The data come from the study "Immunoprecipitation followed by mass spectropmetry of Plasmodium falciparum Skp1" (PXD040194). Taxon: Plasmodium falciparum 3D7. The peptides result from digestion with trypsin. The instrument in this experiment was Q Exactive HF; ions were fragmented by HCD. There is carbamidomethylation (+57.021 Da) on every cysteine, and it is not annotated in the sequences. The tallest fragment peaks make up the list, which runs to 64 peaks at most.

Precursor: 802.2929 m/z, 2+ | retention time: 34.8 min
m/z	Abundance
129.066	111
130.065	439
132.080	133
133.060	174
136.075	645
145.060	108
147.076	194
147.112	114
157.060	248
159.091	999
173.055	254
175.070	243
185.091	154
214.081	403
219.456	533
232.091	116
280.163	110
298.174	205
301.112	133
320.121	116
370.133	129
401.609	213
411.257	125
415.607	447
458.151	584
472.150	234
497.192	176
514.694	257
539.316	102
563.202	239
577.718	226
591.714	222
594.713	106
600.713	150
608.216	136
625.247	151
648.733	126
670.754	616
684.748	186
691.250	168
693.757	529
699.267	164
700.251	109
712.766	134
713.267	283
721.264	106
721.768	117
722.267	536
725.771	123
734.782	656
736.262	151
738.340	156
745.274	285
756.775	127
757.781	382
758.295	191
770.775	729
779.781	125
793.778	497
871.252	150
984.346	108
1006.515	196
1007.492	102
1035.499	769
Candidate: no confident match
Neutral mass: 1602.571 Da